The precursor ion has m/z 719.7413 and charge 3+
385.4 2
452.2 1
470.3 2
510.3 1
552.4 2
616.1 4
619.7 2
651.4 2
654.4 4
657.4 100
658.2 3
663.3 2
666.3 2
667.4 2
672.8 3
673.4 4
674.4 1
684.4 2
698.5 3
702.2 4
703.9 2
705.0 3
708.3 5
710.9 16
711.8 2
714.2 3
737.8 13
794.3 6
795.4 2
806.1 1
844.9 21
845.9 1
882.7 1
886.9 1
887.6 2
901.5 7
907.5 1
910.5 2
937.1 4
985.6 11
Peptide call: STPAITLENPDIK[+229.1629]YPLR (confidence 0.99)
Formula: C95[13C]4H162N23[15N]O29
Precursor error: -1.1 ppm
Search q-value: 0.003
Observed mass: 2156.202 Da
Labelled peaks:
y8(2+)	616.1
y15(3+)	657.4
y9(2+)	672.8
y10(2+)	737.8
y12(2+)	844.9

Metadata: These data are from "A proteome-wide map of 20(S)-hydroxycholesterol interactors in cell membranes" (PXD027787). Species of origin: Mus musculus. The sample: strain: NIH3T3; material: cell lysate; extract: biotinylated 20(S)-hydroxycholesterol probe pulldown; method: TMT6plex labelling, real-time search. Protease: trypsin. Peptide fragmentation: CID. Low-resolution MS/MS; allow 0.5 m/z on fragment masses.